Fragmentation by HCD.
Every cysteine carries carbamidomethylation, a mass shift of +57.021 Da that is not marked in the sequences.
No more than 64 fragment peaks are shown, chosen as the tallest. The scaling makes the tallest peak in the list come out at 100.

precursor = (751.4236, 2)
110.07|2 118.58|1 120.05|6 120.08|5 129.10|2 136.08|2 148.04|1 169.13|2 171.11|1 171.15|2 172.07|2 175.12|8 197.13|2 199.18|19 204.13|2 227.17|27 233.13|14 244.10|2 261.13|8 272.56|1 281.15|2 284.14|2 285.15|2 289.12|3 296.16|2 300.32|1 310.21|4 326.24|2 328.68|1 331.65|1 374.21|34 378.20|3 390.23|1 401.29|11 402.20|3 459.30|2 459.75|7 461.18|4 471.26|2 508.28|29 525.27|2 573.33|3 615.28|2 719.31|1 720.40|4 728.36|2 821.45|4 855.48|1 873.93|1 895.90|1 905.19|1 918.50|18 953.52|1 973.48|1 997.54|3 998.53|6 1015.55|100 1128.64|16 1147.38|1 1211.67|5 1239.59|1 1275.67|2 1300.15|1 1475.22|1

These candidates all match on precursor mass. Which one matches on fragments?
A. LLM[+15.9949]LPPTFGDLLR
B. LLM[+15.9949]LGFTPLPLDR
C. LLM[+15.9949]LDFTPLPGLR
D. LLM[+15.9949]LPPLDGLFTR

Answer: A
Tally of matched b and y ions: 13 for A, 7 for B, 7 for C and 10 for D.

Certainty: 99%
Ion assignments: 175.12 [y1], 401.29 [y3], 573.33 [y5], 720.40 [y6], 821.45 [y7], 918.50 [y8], 459.75 [y8(2+)], 1015.55 [y9], 508.28 [y9(2+)], 1128.64 [y10], 1275.67 [y11], 227.17 [b2], 374.21 [b3], 997.54 [y9-H2O], 998.53 [y9-NH3], 1211.67 [y11-CH4SO], 310.21 [b3-CH4SO], 199.18 [a2], 233.13 [int(LM[+15.9949]-CO)], 261.13 [int(LM[+15.9949])], 296.16 [int(PPT)], 471.26 [int(LM[+15.9949]LP)], 615.28 [int(PPTFGD)], 120.08 [imm. F]